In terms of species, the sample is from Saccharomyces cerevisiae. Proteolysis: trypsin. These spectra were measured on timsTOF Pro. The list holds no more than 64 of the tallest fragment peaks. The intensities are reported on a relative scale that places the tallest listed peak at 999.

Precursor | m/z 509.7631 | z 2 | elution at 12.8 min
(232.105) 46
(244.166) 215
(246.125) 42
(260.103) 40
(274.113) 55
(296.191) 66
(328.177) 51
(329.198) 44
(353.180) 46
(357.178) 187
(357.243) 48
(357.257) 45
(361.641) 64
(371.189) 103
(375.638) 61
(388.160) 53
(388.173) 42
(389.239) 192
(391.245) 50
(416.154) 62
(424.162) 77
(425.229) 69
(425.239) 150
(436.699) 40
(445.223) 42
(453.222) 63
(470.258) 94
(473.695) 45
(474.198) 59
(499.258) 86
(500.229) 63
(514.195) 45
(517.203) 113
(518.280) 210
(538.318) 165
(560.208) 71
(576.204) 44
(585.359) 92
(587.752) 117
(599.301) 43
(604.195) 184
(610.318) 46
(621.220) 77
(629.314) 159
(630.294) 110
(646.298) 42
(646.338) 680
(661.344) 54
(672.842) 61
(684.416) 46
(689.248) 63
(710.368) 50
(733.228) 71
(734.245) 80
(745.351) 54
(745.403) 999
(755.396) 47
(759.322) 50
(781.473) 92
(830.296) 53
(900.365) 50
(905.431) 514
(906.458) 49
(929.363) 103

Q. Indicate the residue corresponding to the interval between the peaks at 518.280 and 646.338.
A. The match is glutamine (Q): gap 128.058, residue mass 128.059.

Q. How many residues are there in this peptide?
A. Peptide length = 8 residues.

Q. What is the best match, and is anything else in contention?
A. LC(+57.02)VQELEK
Confidence: confident, 99%

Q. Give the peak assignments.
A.
* 246.13 = a2
* 353.18 = internal-QEL-H2O
* 357.18 = internal-VQE
* 371.19 = internal-QEL
* 388.16 = internal-C(+57.02)VQ
* 389.24 = y3
* 453.22 = y7^2
* 470.26 = internal-VQEL
* 500.23 = internal-QELE
* 517.20 = internal-C(+57.02)VQE
* 518.28 = y4
* 629.31 = y5-NH3
* 630.29 = b5
* 646.34 = y5
* 745.40 = y6
* 905.43 = y7

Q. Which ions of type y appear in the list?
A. y3, y4, y5, y6 and y7.

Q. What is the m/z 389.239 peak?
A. Peak m/z 389.239 -> y3: the last 3 residues (LEK), charge 1+.